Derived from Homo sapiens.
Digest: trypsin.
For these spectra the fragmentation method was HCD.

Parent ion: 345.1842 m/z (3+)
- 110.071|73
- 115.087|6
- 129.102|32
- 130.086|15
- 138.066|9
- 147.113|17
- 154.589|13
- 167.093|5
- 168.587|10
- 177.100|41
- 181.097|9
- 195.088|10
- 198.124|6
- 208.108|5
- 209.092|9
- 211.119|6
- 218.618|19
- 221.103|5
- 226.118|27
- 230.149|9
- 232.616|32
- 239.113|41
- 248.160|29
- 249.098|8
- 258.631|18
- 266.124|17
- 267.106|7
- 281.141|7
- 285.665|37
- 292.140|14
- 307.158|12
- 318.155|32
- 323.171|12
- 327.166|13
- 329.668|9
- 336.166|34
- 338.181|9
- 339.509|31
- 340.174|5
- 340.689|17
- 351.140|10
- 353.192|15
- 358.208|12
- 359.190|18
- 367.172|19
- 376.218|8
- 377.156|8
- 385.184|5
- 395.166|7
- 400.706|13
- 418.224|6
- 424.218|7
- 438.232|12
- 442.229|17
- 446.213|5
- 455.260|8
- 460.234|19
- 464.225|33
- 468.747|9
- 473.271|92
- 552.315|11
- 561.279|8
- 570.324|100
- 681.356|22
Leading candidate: PTHQPPQTK
Conf.: confident
Modifications: none
Calculated monoisotopic mass: 1032.5352 Da
Error: -4.3 ppm
Organism: Homo sapiens
Observed mass: 1032.531 Da
Peak labels: 110.071 is immonium H, 129.102 is y1-H2O, 130.086 is y1-NH3, 147.113 is y1, 168.587 is b3²⁺, 181.097 is b2-H2O, 198.124 is int. QP-CO, 211.119 is int. TH-CO, 221.103 is int. TH-H2O, 226.118 is int. QP, 230.149 is y2-H2O, 232.616 is b4²⁺, 239.113 is int. TH, 248.160 is y2, 266.124 is int. HQ, 281.141 is b5²⁺, 285.665 is y5²⁺, 318.155 is b3-H2O, 323.171 is int. QPP, 327.166 is int. PQT, 329.668 is b6²⁺, 336.166 is b3, 339.509 is p-NH3³⁺, 340.689 is y6-H2O²⁺, 358.208 is y3-H2O, 359.190 is y3-NH3, 367.172 is int. THQ, 376.218 is y3, 385.184 is b7-NH3²⁺, 418.224 is y7²⁺, 424.218 is int. PPQT, 446.213 is b4-H2O, 455.260 is y4-H2O, 460.234 is y8-NH3²⁺, 464.225 is b4, 468.747 is y8²⁺, 473.271 is y4, 552.315 is y5-H2O, 561.279 is b5, 570.324 is y5, 681.356 is y6-NH3